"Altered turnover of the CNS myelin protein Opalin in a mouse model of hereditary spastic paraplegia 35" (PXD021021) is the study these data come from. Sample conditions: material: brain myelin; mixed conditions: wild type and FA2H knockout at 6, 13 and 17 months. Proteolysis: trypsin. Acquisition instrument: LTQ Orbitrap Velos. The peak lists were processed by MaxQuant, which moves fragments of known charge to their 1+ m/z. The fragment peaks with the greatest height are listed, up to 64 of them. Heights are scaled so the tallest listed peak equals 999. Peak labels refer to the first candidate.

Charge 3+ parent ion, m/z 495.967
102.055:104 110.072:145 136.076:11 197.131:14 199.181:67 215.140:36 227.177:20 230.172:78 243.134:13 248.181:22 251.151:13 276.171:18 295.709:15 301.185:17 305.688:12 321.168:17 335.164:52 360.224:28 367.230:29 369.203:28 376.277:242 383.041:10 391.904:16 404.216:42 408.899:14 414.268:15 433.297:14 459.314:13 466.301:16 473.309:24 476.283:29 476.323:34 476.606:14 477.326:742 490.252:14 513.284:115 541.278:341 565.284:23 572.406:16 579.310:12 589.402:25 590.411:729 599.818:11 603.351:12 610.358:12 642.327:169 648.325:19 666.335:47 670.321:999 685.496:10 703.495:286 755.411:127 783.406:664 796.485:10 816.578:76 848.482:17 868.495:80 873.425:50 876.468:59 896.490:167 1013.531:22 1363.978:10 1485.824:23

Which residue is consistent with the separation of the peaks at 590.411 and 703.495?
Observed 113.084, residue mass 113.084, matched to leucine or isoleucine (L/I).

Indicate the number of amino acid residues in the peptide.
It has 8 residues.

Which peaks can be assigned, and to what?
376.277  y1+ +K[TMT6plex]
477.326  y2+ +T
590.411  y3+ +I
295.709  y3++
703.495  y4+ +I
816.578  y5+ +L
404.216  b1+ +[TMT6plex]-C[Propionamide]
541.278  b2+ +H
670.321  b3+ +E
783.406  b4+ +L
896.490  b5+ +I
459.314  y2-H2O+
513.284  a2+
642.327  a3+
755.411  a4+
868.495  a5+
197.131  int(IT-H2O)
199.181  int(LI-CO)
215.140  int(IT)
227.177  int(LI)
243.134  int(EL)
102.055  imm(E)
110.072  imm(H)
230.172  tag ion

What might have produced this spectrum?
[TMT6plex]-C[Propionamide]HELIITK[TMT6plex] (almost certain)

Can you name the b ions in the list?
b1, b2, b3, b4 and b5.

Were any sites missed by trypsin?
None present.

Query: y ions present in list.
y1, y2, y3, y4 and y5.